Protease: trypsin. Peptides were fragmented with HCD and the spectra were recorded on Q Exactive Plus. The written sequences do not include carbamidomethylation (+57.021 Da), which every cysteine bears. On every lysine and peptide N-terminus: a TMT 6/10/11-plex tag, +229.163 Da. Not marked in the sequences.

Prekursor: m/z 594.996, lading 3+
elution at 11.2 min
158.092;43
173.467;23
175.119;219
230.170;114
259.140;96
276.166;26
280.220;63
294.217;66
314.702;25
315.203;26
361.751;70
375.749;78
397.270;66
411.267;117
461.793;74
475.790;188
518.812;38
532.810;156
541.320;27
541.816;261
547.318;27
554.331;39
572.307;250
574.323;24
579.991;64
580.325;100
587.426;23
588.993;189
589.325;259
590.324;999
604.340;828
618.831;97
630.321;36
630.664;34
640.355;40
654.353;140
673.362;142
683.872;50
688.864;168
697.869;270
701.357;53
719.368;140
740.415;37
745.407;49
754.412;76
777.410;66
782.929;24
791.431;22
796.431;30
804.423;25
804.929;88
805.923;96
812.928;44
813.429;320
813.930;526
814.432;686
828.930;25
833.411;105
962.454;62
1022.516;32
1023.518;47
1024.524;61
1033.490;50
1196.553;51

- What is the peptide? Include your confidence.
  KYAENN(deam)GASITR (99%)

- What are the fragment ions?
  158.092	y1-NH3+
175.119	y1+
230.170	intact tag
259.140	y2-NH3+
276.166	y2+
294.217	b1++
375.749	b2++
411.267	b3++
475.790	b4++
532.810	b5++
547.318	y5+
587.426	b1+
588.993	p-H2O+++
589.325	p-NH3+++
590.324	b6++
604.340	y6+
618.831	b7++
654.353	b8++
688.864	b9-H2O++
697.869	b9++
701.357	y7-H2O+
719.368	y7+
745.407	b10-H2O++
754.412	b10++
804.929	b11++
833.411	y8+
962.454	y9+
1033.490	y10+
1196.553	y11+

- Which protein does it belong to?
  Large ribosomal subunit protein uL3 (CTHT_0004490, G0RXW1, Chaetomium thermophilum), residues 136 to 147.

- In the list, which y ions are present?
  y1, y2, y5, y6, y7, y8, y9, y10 and y11.

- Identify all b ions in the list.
  b1, b2, b3, b4, b5, b6, b7, b8, b9, b10 and b11.